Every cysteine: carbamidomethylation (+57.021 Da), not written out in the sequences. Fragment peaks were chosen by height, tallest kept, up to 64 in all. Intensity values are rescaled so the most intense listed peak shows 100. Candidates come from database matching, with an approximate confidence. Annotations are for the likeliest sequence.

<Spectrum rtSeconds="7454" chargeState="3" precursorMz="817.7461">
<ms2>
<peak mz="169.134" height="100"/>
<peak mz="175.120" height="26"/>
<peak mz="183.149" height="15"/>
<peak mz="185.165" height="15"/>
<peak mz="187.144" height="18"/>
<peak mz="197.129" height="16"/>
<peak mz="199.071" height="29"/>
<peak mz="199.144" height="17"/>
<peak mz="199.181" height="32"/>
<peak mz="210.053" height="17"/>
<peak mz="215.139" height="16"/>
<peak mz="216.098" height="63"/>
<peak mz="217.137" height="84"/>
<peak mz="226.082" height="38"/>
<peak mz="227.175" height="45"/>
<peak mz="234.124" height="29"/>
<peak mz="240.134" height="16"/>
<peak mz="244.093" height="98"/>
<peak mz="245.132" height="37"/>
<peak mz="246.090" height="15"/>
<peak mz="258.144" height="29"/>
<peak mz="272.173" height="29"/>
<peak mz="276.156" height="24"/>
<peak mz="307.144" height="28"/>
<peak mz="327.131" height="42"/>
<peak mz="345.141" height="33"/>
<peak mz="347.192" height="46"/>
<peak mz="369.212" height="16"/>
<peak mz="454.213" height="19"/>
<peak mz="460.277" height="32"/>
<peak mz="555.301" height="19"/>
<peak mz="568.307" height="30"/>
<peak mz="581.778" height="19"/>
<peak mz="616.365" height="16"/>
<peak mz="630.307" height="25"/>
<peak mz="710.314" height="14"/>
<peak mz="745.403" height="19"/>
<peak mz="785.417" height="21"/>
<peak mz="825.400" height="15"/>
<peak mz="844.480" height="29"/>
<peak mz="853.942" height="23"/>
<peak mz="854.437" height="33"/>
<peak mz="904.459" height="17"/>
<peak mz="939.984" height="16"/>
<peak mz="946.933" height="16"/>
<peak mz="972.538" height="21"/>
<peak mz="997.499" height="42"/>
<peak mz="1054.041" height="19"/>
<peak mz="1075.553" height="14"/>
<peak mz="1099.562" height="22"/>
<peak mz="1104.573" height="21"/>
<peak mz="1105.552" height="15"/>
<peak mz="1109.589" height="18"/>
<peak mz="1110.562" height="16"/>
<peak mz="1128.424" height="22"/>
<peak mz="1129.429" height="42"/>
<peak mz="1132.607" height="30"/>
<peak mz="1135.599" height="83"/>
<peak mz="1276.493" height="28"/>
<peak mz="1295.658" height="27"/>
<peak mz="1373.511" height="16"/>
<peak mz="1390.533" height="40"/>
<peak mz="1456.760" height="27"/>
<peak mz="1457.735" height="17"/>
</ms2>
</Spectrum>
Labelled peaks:
216.098	a2
226.082	b2-H2O
244.093	b2
258.144	y2-H2O
276.156	y2
327.131	b3-H2O
345.141	b3
347.192	y3
460.277	y4
555.301	y10++
616.365	y6
745.403	y7
785.417	y14++
844.480	y8
853.942	y15++
854.437	y15++ M+1
904.459	y16++
939.984	y17++
946.933	b17++
972.538	y9
997.499	y18++
1054.041	y19++
1104.573	y20++
1109.589	y10
1456.760	y13
Top candidate: NETLDATHLAEFHQVEGVIAEK
Reliability: 99%
Lower-ranked matches: none in contention
Molecular formula: C107H167N29O37
Calculated monoisotopic mass: 2450.2078 Da
Precursor error: +3.5 ppm
Matched intensity: 41%
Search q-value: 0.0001
From protein: phenylalanine--tRNA ligase (fars-1, Q9GYS8)
Organism: Caenorhabditis elegans
Neutral mass: 2450.216 Da

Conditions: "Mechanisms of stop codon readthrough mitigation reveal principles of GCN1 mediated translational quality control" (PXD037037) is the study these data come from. Species listed for the study: Caenorhabditis elegans and Homo sapiens. The protease here was trypsin. The spectra come from Q Exactive HF, and fragmentation was by HCD.